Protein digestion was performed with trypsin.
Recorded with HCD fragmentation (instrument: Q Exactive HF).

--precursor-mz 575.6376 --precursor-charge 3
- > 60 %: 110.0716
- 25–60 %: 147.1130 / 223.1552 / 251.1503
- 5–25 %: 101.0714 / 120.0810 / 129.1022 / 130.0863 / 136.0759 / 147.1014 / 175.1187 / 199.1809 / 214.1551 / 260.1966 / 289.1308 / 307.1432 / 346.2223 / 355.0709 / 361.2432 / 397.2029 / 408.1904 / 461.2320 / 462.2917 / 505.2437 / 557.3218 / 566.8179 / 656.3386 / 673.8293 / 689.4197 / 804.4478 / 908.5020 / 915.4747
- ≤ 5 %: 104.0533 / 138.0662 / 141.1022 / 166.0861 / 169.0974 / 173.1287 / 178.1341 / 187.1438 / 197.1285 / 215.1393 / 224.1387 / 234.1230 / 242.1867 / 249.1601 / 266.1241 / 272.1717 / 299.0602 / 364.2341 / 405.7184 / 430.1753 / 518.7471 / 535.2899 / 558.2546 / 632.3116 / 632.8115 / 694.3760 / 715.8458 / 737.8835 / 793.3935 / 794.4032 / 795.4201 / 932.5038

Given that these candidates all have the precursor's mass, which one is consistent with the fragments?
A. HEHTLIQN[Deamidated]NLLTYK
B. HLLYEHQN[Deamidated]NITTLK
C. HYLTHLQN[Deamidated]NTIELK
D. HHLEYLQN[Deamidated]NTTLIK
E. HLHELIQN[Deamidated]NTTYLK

HLLYEHQN[Deamidated]NITTLK, candidate B.

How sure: confident
Peak identities:
101.0714	Imm-Q
110.0716	Imm-H
129.1022	y1-H2O
130.0863	y1-NH3
136.0759	Imm-Y
147.1130	y1
187.1438	internal IT-CO
197.1285	internal IT-H2O
215.1393	internal IT
223.1552	a2
242.1867	y2-H2O
251.1503	b2
260.1966	y2
266.1241	internal HQ
346.2223	b3-H2O
361.2432	y3
364.2341	b3
397.2029	b6 2+
430.1753	internal YEH
461.2320	b7 2+
462.2917	y4
518.7471	b8 2+
535.2899	y9 2+
632.3116	b10 2+
632.8115	b10 2+ iso1
656.3386	b5
673.8293	b11-H2O 2+
689.4197	y6
737.8835	y12 2+
793.3935	b6
804.4478	y7
915.4747	y8-NH3
932.5038	y8